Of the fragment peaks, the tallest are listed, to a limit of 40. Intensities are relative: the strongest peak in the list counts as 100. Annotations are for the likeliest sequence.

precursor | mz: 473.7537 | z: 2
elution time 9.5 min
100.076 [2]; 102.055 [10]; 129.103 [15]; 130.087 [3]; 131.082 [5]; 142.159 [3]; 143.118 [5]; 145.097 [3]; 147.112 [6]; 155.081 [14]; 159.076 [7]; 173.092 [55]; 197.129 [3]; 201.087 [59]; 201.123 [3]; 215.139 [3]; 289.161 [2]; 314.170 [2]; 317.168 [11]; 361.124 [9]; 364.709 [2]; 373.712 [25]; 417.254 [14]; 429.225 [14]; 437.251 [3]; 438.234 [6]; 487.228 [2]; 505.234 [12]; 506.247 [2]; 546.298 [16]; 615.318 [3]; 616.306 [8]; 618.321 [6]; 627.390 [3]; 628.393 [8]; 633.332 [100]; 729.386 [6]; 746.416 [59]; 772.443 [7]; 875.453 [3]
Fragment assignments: [(147.11, "y_1 +K"), (546.30, "y_4 +YVH"), (633.33, "y_5 +S"), (317.17, "y_5++"), (746.42, "y_6 +I"), (373.71, "y_6++"), (201.09, "b_2 +(ac)-SA"), (314.17, "b_3 +I"), (129.10, "y_1-H2O"), (130.09, "y_1-NH3"), (615.32, "y_5-H2O"), (616.31, "y_5-NH3"), (729.39, "y_6-NH3"), (364.71, "y_6-H2O++"), (102.06, "a_1"), (173.09, "a_2"), (201.12, "internal IS"), (487.23, "internal SYVH")]
Best candidate: (ac)-SAISYVHK - fairly high, 95%
Elemental formula: C43H67N11O13
Calculated monoisotopic mass: 945.4920 Da
Matched intensity: 74%
Stretches of unproven order: S1-A2, Y5-H7

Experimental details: Origin (species): Homo sapiens. Experimental condition: strain: SUP-B15; material: cells; extract: HLA class I bound peptides (immunoprecipitation); method: Q Exactive. Method used for fragmentation: HCD.